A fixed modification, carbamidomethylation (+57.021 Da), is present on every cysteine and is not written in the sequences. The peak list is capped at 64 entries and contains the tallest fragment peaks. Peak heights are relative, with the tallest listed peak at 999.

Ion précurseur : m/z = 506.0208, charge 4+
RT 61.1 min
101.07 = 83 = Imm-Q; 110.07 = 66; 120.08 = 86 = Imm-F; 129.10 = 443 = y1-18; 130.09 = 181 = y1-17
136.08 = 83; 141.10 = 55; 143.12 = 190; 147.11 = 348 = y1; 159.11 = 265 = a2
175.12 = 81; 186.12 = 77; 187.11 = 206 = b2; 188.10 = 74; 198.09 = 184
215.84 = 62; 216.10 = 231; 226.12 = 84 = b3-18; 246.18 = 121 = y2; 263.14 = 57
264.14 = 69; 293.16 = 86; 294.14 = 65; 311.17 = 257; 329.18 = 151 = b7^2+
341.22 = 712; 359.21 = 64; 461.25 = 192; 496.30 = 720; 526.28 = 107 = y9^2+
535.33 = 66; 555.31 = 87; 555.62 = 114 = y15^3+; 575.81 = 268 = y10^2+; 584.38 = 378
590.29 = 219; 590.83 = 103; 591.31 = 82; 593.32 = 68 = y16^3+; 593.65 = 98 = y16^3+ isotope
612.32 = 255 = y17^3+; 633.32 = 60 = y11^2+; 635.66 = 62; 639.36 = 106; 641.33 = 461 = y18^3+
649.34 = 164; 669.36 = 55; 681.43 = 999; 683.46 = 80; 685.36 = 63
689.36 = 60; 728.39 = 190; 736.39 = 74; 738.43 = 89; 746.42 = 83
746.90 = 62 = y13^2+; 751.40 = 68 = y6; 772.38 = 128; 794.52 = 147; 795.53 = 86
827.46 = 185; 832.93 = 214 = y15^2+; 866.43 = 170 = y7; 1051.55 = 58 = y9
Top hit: VSGLGDKVDVGKDQEFTVK
Certainty: secure, 99%
Explained intensity: 37%
Cleavages seen: 13 of 18
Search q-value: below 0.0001
From protein: Filamin-A (Flna, Q8BTM8)
Protein positions: 976-994
Order not shown by the fragments: G5-D6, G11-K12, Q14-T17
Further peaks fit a co-eluting peptide: TIRDLEVVEGSAAR, 3+, precursor 505.94. Ions: 175.12 y1, 461.25 y5, 590.29 y6, 728.39 b6, 827.46 b7

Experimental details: Sample: Mus musculus. Recorded for this sample: genotype: wild type; health: healthy. For digestion, trypsin was used. Instrument used: Q Exactive HF-X. Fragmentation used: HCD.